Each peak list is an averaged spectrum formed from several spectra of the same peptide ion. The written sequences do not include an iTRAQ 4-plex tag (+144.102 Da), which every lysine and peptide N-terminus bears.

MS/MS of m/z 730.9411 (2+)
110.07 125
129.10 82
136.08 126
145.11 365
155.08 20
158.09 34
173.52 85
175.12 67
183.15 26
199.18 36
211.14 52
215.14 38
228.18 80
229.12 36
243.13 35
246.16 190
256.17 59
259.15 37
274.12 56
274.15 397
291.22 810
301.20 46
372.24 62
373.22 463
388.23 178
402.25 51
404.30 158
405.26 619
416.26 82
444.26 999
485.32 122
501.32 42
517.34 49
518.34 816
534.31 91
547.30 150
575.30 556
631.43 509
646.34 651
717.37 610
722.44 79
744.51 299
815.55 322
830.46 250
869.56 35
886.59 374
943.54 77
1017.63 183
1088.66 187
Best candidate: EVAMAALILNK
Assignment confidence: 0.99
Mods: only the fixed ones | Elemental formula: C60[13C]6H117N15[15N]2O17S | Calculated monoisotopic mass: 1459.8676 Da | Explained intensity: 86% | Cleavages seen: 10 of 10 | Residues whose order the peaks leave open: none
Ions assigned: cleaved tag (145.11) | a(1) (246.16) | internal AAL (256.17) | internal AMA (274.12) | b(1) (274.15) | y(1) (291.22) | b(2) (373.22) | y(2)-NH3 (388.23) | y(2) (405.26) | a(3) (416.26) | b(3) (444.26) | y(3)-NH3 (501.32) | y(3) (518.34) | a(4) (547.30) | b(4) (575.30) | y(4) (631.43) | b(5) (646.34) | b(6) (717.37) | y(5) (744.51) | y(6) (815.55) | b(7) (830.46) | y(7)-NH3 (869.56) | y(7) (886.59) | b(8) (943.54) | y(8) (1017.63) | y(9) (1088.66)

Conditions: Taxon: Plasmodium falciparum. Fragmentation was done with HCD.